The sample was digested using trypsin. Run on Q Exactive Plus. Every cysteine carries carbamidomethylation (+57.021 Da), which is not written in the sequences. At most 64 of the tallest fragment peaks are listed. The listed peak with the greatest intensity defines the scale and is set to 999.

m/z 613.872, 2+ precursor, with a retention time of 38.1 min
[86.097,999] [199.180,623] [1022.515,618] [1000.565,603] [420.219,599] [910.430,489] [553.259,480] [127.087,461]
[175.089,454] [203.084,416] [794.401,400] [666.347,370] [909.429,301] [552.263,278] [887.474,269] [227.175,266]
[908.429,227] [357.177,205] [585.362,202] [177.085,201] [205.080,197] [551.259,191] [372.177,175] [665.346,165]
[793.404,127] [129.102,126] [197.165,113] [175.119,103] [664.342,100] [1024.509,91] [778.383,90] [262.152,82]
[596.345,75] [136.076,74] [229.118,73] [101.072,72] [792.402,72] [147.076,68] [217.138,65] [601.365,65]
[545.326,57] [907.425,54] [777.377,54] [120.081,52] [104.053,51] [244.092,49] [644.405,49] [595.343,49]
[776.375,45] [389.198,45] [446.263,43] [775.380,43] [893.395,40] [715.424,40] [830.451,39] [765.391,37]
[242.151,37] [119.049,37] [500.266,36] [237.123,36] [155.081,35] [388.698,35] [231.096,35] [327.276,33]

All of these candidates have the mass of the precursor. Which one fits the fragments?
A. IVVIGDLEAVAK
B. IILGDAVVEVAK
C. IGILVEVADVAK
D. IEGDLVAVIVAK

Which one? B, IILGDAVVEVAK. Matched b and y ions by option: 0 for A, 8 for B, 1 for C and 0 for D.

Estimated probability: 99%
Interpreted peaks:
ion	m/z
Imm-L/I	86.10
a2	199.18
y10	1000.57
y9	887.47
b2	227.18
int(LGDA)	357.18
y1-18	129.10
y5	545.33
int(GDA)	244.09
y6	644.41
y4	446.26
y7	715.42
y8	830.45